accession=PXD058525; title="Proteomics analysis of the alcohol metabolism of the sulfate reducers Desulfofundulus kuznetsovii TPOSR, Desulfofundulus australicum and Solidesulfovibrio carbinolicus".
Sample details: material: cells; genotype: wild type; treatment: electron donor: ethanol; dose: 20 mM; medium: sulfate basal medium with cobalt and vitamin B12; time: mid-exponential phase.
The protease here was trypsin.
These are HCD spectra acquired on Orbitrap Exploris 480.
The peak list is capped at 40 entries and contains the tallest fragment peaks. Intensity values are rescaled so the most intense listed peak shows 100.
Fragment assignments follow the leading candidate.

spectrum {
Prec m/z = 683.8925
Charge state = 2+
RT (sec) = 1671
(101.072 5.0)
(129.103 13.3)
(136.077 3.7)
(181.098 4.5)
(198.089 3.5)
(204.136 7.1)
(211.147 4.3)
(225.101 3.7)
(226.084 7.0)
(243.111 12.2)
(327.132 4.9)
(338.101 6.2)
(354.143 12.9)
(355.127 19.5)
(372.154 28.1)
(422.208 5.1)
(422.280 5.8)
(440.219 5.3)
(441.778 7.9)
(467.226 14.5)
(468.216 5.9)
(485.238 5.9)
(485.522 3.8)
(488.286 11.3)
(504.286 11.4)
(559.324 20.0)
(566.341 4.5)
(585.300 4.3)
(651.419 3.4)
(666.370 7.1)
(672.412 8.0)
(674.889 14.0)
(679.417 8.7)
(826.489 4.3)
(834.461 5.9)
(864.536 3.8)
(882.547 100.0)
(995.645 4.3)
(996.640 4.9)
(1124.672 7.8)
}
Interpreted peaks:
101.07  a1
129.10  y1-H2O
204.14  y2
211.15  internal IP
225.10  b2-H2O
226.08  b2-NH3
243.11  b2
354.14  b3-H2O
355.13  b3-NH3
372.15  b3
441.78  y10++
467.23  b4-H2O
468.22  b4-NH3
485.24  b4
488.29  y6
559.32  y7
672.41  y8
674.89  parent-H2O++
882.55  y10
1124.67  y12
Assignment: QNEIPLIAGGGIGK
Certainty: secure, 99%
Elemental formula: C60H103N17O19
Calculated mass: 1365.7616 Da
Mass error: +6.5 ppm
Explained intensity: 75%
Bonds covered: 7 of 13
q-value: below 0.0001
Source protein: glutamate synthase (NADPH) (C3Y92_19825, A0A4P6HRP5)
Position in protein: 410-423
Residues whose order the peaks leave open: Q1-N2, P5-L6, G9-I12, G13-K14